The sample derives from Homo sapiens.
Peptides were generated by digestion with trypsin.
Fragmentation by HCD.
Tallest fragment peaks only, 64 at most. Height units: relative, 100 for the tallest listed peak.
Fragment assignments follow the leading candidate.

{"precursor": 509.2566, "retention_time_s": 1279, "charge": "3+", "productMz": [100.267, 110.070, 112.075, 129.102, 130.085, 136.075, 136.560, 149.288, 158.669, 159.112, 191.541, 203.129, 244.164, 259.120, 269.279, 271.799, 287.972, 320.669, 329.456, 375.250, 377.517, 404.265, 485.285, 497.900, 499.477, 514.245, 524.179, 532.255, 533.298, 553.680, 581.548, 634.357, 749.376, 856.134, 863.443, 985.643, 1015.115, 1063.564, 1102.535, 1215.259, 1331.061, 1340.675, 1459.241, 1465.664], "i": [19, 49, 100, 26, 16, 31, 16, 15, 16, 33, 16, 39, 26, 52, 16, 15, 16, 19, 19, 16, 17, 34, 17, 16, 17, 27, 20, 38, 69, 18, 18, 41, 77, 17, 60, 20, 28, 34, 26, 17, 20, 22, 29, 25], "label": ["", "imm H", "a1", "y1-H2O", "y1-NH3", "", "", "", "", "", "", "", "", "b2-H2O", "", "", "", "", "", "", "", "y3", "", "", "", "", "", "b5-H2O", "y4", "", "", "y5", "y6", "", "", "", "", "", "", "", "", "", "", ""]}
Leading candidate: (ac)-PHSVSLNDTETRK
Probability: 0.90
Mods: acetylation on the N-terminus | Monoisotopic mass: 1524.7532 Da | Mass error: -3.4 ppm | Share of listed intensity explained: 40% | Protein match: Vesicle-associated membrane protein-associated protein A (VAPA, Q9P0L0) | Protein positions: 162-174 | Organism: Homo sapiens | Order not fixed by the main ion series: P1-N7, T11-K13